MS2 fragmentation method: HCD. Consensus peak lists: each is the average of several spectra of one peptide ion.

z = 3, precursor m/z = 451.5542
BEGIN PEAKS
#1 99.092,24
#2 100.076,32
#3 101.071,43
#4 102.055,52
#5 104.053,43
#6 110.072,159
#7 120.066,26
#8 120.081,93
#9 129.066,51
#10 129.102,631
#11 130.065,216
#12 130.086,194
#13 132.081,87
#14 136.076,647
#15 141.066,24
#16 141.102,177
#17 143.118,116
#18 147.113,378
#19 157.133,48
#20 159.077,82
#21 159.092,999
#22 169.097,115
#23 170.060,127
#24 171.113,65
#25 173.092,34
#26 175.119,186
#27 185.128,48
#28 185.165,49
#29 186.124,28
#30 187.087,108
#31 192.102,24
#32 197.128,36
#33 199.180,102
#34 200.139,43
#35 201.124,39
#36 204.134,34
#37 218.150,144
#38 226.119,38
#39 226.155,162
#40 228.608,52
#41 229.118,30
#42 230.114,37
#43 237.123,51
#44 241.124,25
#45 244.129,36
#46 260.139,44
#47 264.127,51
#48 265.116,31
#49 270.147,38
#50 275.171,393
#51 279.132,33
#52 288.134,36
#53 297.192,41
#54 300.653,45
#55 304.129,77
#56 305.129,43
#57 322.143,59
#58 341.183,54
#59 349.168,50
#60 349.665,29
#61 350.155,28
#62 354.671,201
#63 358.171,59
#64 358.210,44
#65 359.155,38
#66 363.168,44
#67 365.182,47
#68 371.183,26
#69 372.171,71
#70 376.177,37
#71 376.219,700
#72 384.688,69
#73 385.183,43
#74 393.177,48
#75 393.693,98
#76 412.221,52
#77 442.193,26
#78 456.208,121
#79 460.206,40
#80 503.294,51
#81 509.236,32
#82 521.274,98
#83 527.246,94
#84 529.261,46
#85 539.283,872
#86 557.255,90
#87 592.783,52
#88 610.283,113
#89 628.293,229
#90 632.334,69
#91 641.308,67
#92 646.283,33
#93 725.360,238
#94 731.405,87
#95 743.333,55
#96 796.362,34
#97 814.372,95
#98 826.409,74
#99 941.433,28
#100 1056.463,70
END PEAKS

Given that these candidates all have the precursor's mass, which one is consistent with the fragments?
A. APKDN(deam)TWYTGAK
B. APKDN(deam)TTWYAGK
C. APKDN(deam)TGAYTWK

A
The b and y ions that match come to 19 for A, 16 for B and 14 for C.

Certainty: 99%
Labelled peaks: int GA-CO at 101.071, int GA at 129.066, y(1)-H2O at 129.102, y(1)-NH3 at 130.086, imm. Y at 136.076, int TG-H2O at 141.066, a(2) at 141.102, y(1) at 147.113, int TG at 159.077, imm. W at 159.092, b(2) at 169.097, y(2)-H2O at 200.139, y(2)-NH3 at 201.124, y(2) at 218.150, int PK at 226.155, int TGA at 230.114, int YT-CO at 237.123, int KD at 244.129, int TW-CO at 260.139, b(5)++ at 264.127, int YT at 265.116, y(5)++ at 270.147, y(3) at 275.171, int TW at 288.134, b(3) at 297.192, int YTG-H2O at 304.129, int YTG at 322.143, int PKD at 341.183, int WY at 350.155, y(6)-NH3++ at 354.671, y(4)-H2O at 358.210, int KDN(deam) at 359.155, y(4) at 376.219, int YTGA at 393.177, b(4) at 412.221, int PKDN(deam) at 456.208, int KDN(deam)T at 460.206, b(5)-H2O at 509.236, y(5)-H2O at 521.274, b(5) at 527.246, y(5) at 539.283, int PKDN(deam)T at 557.255, y(10)++ at 592.783, b(6)-H2O at 610.283, b(6) at 628.293, y(11)++ at 641.308, y(6) at 725.360, int PKDN(deam)TW at 743.333, b(7)-H2O at 796.362, b(7) at 814.372, y(7) at 826.409, y(8) at 941.433, y(9) at 1056.463